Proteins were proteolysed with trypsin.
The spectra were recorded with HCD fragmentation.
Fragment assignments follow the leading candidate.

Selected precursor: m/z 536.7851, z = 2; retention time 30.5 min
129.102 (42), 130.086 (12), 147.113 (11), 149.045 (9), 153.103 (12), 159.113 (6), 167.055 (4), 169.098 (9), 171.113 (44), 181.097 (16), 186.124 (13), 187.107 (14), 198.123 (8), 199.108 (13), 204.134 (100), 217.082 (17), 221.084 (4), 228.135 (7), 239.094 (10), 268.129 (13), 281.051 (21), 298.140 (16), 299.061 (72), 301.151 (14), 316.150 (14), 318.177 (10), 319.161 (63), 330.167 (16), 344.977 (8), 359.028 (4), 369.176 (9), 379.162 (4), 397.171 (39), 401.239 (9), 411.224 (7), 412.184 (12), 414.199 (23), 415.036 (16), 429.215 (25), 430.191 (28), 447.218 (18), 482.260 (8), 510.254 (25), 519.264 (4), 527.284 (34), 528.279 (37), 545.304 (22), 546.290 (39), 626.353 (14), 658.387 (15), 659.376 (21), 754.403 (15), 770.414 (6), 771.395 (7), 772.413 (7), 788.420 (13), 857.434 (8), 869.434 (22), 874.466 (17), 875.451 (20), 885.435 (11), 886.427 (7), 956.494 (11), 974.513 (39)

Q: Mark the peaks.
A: 204.134 -> y2, 171.113 -> a2, 129.102 -> y1-H2O, 397.171 -> b4-H2O, 528.279 -> precursor-NH3^2, 429.215 -> y4-NH3, 510.254 -> b5-H2O, 869.434 -> b8, 545.304 -> y5, 874.466 -> y8, 330.167 -> int(SEI), 298.140 -> int(VSE-H2O), 181.097 -> b2-H2O, 658.387 -> y6, 187.107 -> y2-NH3, 301.151 -> y3-NH3, 316.150 -> int(VSE), 199.108 -> b2, 268.129 -> b3-H2O, 186.124 -> y2-H2O, 130.086 -> y1-NH3, 956.494 -> y9-NH3, 147.113 -> y1, 318.177 -> y3, 857.434 -> y8-NH3, 770.414 -> y7-NH3

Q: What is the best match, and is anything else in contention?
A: [Acetyl]-GVSEIVQNGK - 0.99